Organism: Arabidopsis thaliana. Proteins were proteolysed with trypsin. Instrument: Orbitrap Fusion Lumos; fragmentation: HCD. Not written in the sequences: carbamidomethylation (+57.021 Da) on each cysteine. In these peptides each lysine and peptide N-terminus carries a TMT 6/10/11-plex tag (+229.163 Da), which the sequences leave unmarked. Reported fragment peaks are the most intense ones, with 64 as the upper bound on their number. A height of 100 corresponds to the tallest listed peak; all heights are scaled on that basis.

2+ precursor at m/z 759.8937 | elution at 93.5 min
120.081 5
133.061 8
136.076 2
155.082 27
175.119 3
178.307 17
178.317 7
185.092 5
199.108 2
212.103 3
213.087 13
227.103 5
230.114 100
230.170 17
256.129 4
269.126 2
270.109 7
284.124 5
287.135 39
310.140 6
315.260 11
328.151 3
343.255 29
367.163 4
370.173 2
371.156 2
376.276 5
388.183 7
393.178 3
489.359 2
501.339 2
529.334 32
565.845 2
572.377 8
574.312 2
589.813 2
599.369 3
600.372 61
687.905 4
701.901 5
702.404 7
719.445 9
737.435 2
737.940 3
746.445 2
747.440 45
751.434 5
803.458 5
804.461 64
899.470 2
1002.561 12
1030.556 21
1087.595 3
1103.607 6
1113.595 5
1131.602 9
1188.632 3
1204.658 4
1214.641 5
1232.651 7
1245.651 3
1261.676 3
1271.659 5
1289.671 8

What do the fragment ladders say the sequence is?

For the precursor at m/z 759.8937 in charge state 2+, the neutral mass is 1517.773 Da.

Starting from water plus a proton (19.018), the y series reads from the C-terminus:
y1 133.061: +114.043 = N
y2 230.114: +97.053 = P
y3 287.135: +57.021 = G
y4 388.183: +101.048 = T
Gap between the last y ion and the whole peptide (MH+): 1130.60 = a stretch that the mass alone does not identify

Reading from the N-terminal end, the b series starts at a proton (1.007):
b1 343.255: +342.248 = L/I with the terminal +229.16
b2 529.334: +186.079 = W
b3 600.372: +71.038 = A
b4 747.440: +147.068 = F
b5 804.461: +57.021 = G
b7 1030.556: +226.095 = maybe E + P; order not shown
b8 1131.602: +101.046 = T
b9 1232.651: +101.049 = T
b10 1289.671: +57.020 = G
From the final b ion to the full peptide (MH+, water subtracted): 211.10 = maybe N + P; order not shown

Partial sequence: LWAFG[226.095 Da]TTGPN. Any L could be I.

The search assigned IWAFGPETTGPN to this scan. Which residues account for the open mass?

PE weighs 226.095, for the gap of 226.095.
Its calculated mass is 1517.772 Da, and the precursor gives 1517.773.

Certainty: 0.99
Explained peaks:
230.11	y2
804.46	b5
600.37	b3
747.44	b4
287.14	y3
529.33	b2
343.26	b1
155.08	int(GP)
1030.56	b7
230.17	intact tag
213.09	y2-NH3
1002.56	a7
315.26	a1
1131.60	b8
719.45	a4
133.06	y1
1289.67	b10
572.38	a3
1232.65	b9
270.11	y3-NH3
388.18	y4
1103.61	a8
310.14	int(PET-H2O)
227.10	int(PE)
284.12	int(GPE)
1113.60	b8-H2O
1271.66	b10-H2O
1214.64	b9-H2O
120.08	immonium F
1204.66	a9
256.13	int(TGP)
328.15	int(PET)
1261.68	a10
212.10	y2-H2O
269.13	y3-H2O
501.34	a2
199.11	int(PE-CO)
371.16	y4-NH3
370.17	y4-H2O